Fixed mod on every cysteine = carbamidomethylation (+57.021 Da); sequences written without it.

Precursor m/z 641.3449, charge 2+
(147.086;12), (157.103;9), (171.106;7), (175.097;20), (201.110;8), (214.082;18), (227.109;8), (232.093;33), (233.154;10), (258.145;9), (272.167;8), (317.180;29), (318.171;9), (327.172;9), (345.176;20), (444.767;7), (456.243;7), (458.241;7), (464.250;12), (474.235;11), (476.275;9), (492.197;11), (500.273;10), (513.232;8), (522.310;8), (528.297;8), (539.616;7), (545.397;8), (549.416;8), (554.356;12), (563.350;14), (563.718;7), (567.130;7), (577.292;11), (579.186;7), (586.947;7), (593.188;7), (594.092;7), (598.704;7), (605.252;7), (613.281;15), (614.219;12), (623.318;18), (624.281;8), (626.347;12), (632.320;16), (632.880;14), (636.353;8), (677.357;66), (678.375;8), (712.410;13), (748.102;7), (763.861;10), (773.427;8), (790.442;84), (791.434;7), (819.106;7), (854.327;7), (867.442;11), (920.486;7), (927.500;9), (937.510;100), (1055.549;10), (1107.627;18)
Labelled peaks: {"214.082": "b3-H2O", "232.093": "b3", "258.145": "SGL internal", "317.180": "a4", "345.176": "b4", "474.235": "b5-H2O", "677.357": "y6", "790.442": "y7", "920.486": "y8-NH3", "937.510": "y8"}
Rank 1: SSGLFLNSTSLR
Match confidence: 99%
Chemical formula: C55H92N16O19
Theoretical neutral mass: 1280.6725 Da
Precursor mass error: +2.2 ppm
Bonds covered: 4 of 11
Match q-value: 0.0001

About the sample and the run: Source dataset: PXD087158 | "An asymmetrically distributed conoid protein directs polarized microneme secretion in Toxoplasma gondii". The sample derives from Toxoplasma gondii ME49. Biotinylated proteins enriched on streptavidin magnetic beads, separated by SDS-PAGE, in-gel reduced, alkylated and trypsin-digested; peptides analysed by LC-MS/MS on Orbitrap Astral and Orbitrap Eclipse. Digestion: trypsin.